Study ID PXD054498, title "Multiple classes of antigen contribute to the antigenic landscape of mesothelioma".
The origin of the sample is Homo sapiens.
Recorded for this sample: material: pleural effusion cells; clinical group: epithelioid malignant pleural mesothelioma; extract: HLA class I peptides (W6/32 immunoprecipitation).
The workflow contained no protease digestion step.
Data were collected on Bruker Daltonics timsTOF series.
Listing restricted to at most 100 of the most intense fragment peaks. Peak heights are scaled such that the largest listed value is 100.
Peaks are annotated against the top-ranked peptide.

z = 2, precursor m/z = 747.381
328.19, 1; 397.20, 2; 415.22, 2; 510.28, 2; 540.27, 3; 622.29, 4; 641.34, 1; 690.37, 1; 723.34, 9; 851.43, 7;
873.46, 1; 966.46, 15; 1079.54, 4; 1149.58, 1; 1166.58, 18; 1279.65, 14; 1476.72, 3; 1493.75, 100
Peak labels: 622.29 (y5), 723.34 (y6 +T), 851.43 (y7 +K), 966.46 (y8 +D), 1079.54 (y9 +I), 540.27 (y9^2), 1166.58 (y10 +S), 1279.65 (y11 +I), 328.19 (b3 +DVI), 415.22 (b4 +S), 397.20 (b4-H2O), 510.28 (b5-H2O), 1493.75 (precursor)
Likeliest peptide: DVISIDKTGENFR, probability 0.99
Modifications: none; Calculated mass: 1492.7522 Da; Intensity explained: 95%; Protein: Small ribosomal subunit protein eS4, X isoform (RPS4X, P62701); Residues: 88-100